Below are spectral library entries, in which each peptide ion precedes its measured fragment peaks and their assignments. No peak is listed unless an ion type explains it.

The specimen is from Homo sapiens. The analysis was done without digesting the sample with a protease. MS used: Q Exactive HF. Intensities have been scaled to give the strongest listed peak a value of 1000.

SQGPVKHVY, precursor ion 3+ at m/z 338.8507
1) 72.082 <1000> V immonium
2) 84.045 <123> Q-NH3 immonium
3) 110.072 <140> H immonium
4) 136.076 <489> Y immonium
5) 182.082 <258> y1
6) 216.099 <70> b2
7) 281.151 <100> y2
8) 418.208 <81> y3
9) 546.305 <101> y4
10) 734.391 <25> b7
11) 742.424 <212> y6
12) 799.448 <175> y7
13) 910.486 <145> y8-NH3
Confidence: 0.99

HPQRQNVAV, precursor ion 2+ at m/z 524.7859
1) 110.072 <726> H immonium
2) 189.123 <20> y2
3) 235.119 <126> b2
4) 381.194 <123> b6^2
5) 407.727 <34> y7^2
6) 761.376 <42> b6
7) 814.450 <40> y7
8) 832.454 <228> a7
9) 860.450 <141> b7
10) 911.506 <1000> y8
11) 931.488 <272> b8
12) 1048.566 <652> p
Confidence: 0.99